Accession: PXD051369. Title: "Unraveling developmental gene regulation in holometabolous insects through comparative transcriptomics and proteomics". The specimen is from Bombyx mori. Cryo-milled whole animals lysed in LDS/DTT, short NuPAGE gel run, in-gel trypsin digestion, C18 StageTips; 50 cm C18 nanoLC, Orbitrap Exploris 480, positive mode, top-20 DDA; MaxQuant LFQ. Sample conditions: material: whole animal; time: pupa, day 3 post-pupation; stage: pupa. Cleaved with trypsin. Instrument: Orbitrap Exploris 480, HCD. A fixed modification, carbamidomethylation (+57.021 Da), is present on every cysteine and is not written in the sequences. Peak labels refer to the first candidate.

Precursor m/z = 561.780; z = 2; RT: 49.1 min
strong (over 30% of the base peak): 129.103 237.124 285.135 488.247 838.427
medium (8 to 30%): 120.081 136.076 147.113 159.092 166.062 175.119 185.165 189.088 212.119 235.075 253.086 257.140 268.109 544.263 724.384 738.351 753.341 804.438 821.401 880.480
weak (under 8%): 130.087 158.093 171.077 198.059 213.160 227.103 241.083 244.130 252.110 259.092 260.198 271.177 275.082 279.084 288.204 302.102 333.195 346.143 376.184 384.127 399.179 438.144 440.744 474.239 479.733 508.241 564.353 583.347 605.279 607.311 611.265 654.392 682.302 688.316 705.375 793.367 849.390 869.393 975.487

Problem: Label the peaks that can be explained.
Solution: 175.119: y1; 288.204: y2; 564.353: y4; 724.384: y5; 838.427: y6; 975.487: y7; 488.247: y7++; 285.135: b2; 399.179: b3; 158.093: y1-NH3; 271.177: y2-NH3; 821.401: y6-NH3; 479.733: y7-NH3++; 257.140: a2; 252.110: internal-HN; 275.082: internal-NC; 438.144: internal-NCY; 120.081: imm. F; 136.076: imm. Y

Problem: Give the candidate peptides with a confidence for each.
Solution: FHNCYILR, 0.99

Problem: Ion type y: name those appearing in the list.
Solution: y1, y2, y4, y5, y6 and y7.

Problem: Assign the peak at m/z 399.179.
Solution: The annotation at m/z 399.179 is b3, which stands for the first 3 residues (FHN), charge 1+.